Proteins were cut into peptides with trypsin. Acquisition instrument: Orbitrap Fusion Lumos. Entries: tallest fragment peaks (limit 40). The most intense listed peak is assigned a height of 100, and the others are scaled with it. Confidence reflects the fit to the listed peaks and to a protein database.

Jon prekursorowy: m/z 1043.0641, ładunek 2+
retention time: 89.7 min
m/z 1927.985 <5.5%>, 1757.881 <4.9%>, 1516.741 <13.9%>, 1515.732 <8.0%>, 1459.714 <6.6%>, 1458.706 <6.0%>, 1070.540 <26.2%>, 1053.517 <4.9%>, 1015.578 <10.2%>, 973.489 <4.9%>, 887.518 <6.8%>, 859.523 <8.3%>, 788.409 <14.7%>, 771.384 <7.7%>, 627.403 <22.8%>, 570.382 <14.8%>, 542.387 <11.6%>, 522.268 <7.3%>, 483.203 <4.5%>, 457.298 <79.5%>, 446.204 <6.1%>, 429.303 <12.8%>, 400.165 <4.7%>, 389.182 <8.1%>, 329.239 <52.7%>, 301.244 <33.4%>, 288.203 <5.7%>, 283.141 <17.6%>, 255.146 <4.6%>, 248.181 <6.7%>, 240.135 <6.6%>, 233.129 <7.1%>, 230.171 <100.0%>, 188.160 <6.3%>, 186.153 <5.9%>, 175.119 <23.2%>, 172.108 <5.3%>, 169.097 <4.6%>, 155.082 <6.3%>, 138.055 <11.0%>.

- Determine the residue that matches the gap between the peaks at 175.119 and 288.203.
  gap=113.084; residue=leucine or isoleucine (L/I); residue mass=113.084

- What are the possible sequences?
  (+229.16)-VQLGPYQPGQPAAC(+57.02)TLR
Match confidence: 0.99

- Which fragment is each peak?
  175.119 y1 | 288.203 y2 | 788.409 y7 | 973.489 y9 | 1070.540 y10 | 1458.706 y13 | 1515.732 y14 | 329.239 b1 | 457.298 b2 | 570.382 b3 | 627.403 b4 | 887.518 b6 | 1015.578 b7 | 771.384 y7-17 | 1053.517 y10-17 | 301.244 a1 | 429.303 a2 | 542.387 a3 | 859.523 a6 | 155.082 GP internal | 169.097 PA internal | 240.135 PAA internal | 283.141 QPG internal | 389.182 PYQ internal | 400.165 PAAC(+57.02) internal | 446.204 GPYQ internal | 522.268 PGQPAA internal | 230.171 tag ion | 1459.714 y13 13C | 1516.741 y14 13C